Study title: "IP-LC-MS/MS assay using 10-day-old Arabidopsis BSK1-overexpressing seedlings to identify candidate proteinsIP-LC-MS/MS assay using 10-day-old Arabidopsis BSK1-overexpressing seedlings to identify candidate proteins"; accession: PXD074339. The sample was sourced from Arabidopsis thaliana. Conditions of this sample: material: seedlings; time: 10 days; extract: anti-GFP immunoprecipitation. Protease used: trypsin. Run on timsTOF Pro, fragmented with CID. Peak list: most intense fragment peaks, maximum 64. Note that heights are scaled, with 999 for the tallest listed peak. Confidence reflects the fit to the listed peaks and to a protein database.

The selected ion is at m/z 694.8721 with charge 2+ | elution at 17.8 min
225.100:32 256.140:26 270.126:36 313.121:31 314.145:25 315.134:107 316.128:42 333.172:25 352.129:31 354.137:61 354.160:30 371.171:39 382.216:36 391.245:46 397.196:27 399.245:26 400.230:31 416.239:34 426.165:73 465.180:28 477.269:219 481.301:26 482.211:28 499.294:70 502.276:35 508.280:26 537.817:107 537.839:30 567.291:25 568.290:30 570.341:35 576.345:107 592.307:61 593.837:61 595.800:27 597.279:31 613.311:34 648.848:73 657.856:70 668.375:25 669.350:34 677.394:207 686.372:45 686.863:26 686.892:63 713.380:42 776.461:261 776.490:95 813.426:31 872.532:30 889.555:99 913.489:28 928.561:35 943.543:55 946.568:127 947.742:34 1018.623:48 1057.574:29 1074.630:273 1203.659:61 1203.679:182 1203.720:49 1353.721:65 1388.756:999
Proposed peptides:
1) GQEGAGIVTVSKDK | 99%
Mass error: -0.8 ppm; Matched intensity: 63%; Observed mass: 1387.730 Da; Order taken from the database: G1-Q2, G4-A5, S11-K14
Labelled peaks: {"y4": 477.269, "y5": 576.345, "y6": 677.394, "y7": 776.461, "y8": 889.555, "y9": 946.568, "y11": 1074.630, "y11++": 537.817, "y12": 1203.659, "b3": 315.134, "b9": 813.426, "y8-NH3": 872.532, "y9-H2O": 928.561, "y12-NH3++": 593.837, "y13-NH3++": 657.856, "b4-H2O": 354.137, "b5-NH3": 426.165, "b6-H2O": 482.211, "b13-NH3++": 613.311, "precursor-NH3++": 686.372, "precursor": 1388.756}